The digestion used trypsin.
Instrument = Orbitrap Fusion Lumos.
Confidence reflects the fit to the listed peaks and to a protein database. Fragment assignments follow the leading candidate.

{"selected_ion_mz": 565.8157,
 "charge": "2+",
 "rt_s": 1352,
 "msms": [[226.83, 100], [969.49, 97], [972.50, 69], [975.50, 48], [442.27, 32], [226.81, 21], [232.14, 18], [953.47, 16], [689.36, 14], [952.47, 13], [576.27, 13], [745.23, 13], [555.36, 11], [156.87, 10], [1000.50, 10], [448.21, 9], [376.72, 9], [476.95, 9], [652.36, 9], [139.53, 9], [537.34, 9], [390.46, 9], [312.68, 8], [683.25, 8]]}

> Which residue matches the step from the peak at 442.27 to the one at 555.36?
That is a gap of 113.09, so it matches leucine or isoleucine (L/I) (residue mass 113.08).

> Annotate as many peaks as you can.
{"232.14": "y2 +GR", "448.21": "y4 +SE", "576.27": "y5 +Q", "689.36": "y6 +L", "442.27": "b1 +(tmtpro)-H", "555.36": "b2 +L", "537.34": "b2-H2O", "376.72": "b4-H2O^2"}

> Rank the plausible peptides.
(tmtpro)-HLQSEGR, 0.98

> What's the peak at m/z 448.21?
Identity of m/z 448.21: y4 - the last 4 residues (SEGR), charge 1+.